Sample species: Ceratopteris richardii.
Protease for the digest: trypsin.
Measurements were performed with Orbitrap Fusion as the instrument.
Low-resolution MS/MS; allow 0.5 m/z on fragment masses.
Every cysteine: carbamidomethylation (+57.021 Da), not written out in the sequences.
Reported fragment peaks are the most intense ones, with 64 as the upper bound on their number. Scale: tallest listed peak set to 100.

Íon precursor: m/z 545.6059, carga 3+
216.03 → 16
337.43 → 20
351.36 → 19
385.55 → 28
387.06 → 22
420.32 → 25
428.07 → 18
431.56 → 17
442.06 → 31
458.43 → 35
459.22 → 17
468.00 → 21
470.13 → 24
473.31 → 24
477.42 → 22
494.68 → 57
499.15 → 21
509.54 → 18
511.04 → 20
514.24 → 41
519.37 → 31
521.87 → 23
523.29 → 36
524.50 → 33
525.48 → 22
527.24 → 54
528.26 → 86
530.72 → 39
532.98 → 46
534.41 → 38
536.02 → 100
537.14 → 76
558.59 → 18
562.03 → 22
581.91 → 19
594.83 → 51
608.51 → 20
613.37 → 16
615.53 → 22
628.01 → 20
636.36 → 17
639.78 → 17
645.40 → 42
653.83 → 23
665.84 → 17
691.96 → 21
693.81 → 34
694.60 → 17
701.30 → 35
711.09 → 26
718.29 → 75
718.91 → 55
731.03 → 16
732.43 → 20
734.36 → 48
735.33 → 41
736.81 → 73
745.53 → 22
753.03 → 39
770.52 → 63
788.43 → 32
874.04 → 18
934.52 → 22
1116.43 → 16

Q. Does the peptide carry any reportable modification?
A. Nope.

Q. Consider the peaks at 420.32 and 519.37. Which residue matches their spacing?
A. The match is valine (V): gap 99.05, residue mass 99.07.

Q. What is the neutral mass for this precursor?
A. Multiplying (m/z − 1.00728) by 3 gives a neutral mass of 1633.796 Da.

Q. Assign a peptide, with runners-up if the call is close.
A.
1. SGEAENLSLSQVWSK: 99%

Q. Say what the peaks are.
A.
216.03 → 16 n/a
337.43 → 20 n/a
351.36 → 19 b_7^2+
385.55 → 28 n/a
387.06 → 22 n/a
420.32 → 25 y_3
428.07 → 18 n/a
431.56 → 17 n/a
442.06 → 31 n/a
458.43 → 35 n/a
459.22 → 17 n/a
468.00 → 21 y_8^2+
470.13 → 24 n/a
473.31 → 24 n/a
477.42 → 22 n/a
494.68 → 57 b_10^2+
499.15 → 21 n/a
509.54 → 18 n/a
511.04 → 20 n/a
514.24 → 41 n/a
519.37 → 31 y_4
521.87 → 23 n/a
523.29 → 36 n/a
524.50 → 33 n/a
525.48 → 22 n/a
527.24 → 54 n/a
528.26 → 86 n/a
530.72 → 39 n/a
532.98 → 46 n/a
534.41 → 38 n/a
536.02 → 100 n/a
537.14 → 76 n/a
558.59 → 18 n/a
562.03 → 22 n/a
581.91 → 19 n/a
594.83 → 51 n/a
608.51 → 20 b_12^2+
613.37 → 16 n/a
615.53 → 22 n/a
628.01 → 20 n/a
636.36 → 17 n/a
639.78 → 17 n/a
645.40 → 42 n/a
653.83 → 23 n/a
665.84 → 17 n/a
691.96 → 21 n/a
693.81 → 34 n/a
694.60 → 17 n/a
701.30 → 35 b_7 or b_13^2+
711.09 → 26 n/a
718.29 → 75 n/a
718.91 → 55 n/a
731.03 → 16 n/a
732.43 → 20 n/a
734.36 → 48 y_6
735.33 → 41 n/a
736.81 → 73 n/a
745.53 → 22 n/a
753.03 → 39 n/a
770.52 → 63 n/a
788.43 → 32 b_8
874.04 → 18 n/a
934.52 → 22 y_8
1116.43 → 16 b_11

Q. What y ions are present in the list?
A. y3, y4, y6 and y8.

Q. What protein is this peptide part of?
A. Photosystem II CP47 reaction center protein (psbB, A0A097A073), residues 290 to 304; number of other genes with the same peptide: 6.

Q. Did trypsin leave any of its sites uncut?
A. Missed cleavages: none.